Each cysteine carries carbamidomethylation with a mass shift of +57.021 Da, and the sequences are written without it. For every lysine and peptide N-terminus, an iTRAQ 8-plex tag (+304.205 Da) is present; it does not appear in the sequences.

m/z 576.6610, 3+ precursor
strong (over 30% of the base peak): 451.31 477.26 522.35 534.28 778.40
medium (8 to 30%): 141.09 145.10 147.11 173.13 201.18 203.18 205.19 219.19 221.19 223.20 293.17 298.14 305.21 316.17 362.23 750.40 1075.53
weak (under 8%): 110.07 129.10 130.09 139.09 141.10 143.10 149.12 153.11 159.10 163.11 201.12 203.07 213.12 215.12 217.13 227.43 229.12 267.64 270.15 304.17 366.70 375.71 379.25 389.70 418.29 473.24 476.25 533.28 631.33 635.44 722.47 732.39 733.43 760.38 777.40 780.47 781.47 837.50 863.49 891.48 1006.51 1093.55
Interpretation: GDGPFLDSLAK (99%)
Mods: only the fixed ones
Calculated mass: 1726.9715 Da
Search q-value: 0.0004
Neutral mass: 1726.961 Da
Ions assigned: 451.31 is y1, 522.35 is y2, 635.44 is y3, 722.47 is y4, 837.50 is y5, 362.23 is b1, 477.26 is b2, 534.28 is b3, 631.33 is b4, 778.40 is b5, 891.48 is b6, 1006.51 is b7, 1093.55 is b8, 760.38 is b5-18, 1075.53 is b8-18, 750.40 is a5, 863.49 is a6, 173.13 is SL-28 internal, 201.12 is SL internal, 203.07 is DS internal, 229.12 is LD internal, 305.21 is cleaved tag

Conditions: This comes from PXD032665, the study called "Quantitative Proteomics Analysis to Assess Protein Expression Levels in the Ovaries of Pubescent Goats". This sample is of Capra hircus origin. The study compares ovarian protein abundance between prepubertal and pubertal goats of an indigenous breed to find proteins linked to puberty onset. Left ovaries from three prepubertal and three pubertal goats were labelled with iTRAQ, pooled and analysed together by LC-MS/MS. Experimental condition: strain: Anhui white goat; material: ovary; itraq mix: prepubertal and pubertal ovaries. Protein digestion was performed with trypsin. The peptides were measured on Q Exactive HF.